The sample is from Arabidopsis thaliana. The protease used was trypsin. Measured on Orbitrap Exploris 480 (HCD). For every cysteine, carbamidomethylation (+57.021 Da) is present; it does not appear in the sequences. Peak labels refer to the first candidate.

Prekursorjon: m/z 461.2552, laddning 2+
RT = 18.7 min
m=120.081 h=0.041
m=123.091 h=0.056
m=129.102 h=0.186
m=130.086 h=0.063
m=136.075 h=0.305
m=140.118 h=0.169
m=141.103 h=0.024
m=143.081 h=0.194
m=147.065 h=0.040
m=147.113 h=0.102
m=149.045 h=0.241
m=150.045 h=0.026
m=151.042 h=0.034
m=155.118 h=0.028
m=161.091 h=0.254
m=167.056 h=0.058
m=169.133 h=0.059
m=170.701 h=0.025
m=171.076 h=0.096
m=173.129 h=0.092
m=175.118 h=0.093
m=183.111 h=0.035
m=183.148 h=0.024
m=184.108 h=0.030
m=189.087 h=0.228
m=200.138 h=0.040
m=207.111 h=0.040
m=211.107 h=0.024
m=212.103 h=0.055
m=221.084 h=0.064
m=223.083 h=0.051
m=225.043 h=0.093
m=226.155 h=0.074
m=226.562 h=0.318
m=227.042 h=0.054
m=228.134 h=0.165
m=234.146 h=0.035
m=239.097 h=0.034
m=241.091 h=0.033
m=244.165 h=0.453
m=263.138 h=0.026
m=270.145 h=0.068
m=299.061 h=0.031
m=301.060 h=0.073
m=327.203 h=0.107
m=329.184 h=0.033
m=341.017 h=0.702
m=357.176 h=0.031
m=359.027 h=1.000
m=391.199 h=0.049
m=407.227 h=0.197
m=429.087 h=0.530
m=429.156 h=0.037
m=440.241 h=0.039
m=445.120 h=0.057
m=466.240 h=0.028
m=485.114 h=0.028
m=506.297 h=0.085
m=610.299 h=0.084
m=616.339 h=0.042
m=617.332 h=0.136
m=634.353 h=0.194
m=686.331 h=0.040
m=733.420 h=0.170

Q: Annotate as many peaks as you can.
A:
* 129.102 = y1-H2O
* 130.086 = y1-NH3
* 136.075 = imm Y
* 147.113 = y1
* 161.091 = a2
* 171.076 = b2-H2O
* 189.087 = b2
* 226.155 = y2-H2O
* 244.165 = y2
* 270.145 = b3-H2O
* 327.203 = VQV internal
* 329.184 = TVQ internal
* 391.199 = QVY internal
* 407.227 = y3
* 506.297 = y4
* 617.332 = y5-NH3
* 634.353 = y5
* 733.420 = y6

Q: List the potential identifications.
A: STVQVYPK (near certain, 99%)

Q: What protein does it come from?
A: SKS6 (AXX17_At1g38570, A0A178W7S3), residues 469 to 476 (shared; other genes: 4).